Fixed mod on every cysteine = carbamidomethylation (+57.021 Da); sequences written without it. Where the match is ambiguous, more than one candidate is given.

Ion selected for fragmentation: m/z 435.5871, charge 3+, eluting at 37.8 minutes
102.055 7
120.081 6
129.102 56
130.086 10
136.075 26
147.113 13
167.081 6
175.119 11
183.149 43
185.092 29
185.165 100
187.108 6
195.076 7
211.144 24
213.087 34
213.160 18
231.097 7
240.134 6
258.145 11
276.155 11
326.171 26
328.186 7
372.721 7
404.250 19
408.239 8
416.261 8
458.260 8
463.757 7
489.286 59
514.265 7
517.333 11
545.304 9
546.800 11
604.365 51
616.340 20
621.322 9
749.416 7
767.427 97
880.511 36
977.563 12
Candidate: LVDPLYSIKEK (0.99)
PTMs: none | Mass error: +0.5 ppm | Intensity explained: 85% | Source protein: Glucosamine-6-phosphate deaminase 1 (GNPDA1, P46926) | Residues: 265-275 | Species: Homo sapiens
Labelled peaks: 102.055 is E immonium, 129.102 is y1-H2O, 130.086 is y1-NH3, 136.075 is Y immonium, 147.113 is y1, 183.149 is PL-CO internal, 185.092 is DP-CO internal, 185.165 is a2, 211.144 is PL internal, 213.087 is DP internal, 213.160 is b2, 258.145 is y2-H2O, 276.155 is y2, 326.171 is DPL internal, 328.186 is b3, 404.250 is y3, 458.260 is SIKE internal, 489.286 is y8^2, 517.333 is y4, 546.800 is y9^2, 604.365 is y5, 749.416 is y6-H2O, 767.427 is y6, 880.511 is y7, 977.563 is y8

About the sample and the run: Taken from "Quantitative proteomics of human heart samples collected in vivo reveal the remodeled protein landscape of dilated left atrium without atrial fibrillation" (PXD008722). Sample: Homo sapiens. Sample details: material: right atrium biopsy; clinical group: mitral valve regurgitation; fraction: 11. Digestion enzyme: trypsin. Which instrument and fragmentation? Q Exactive and HCD.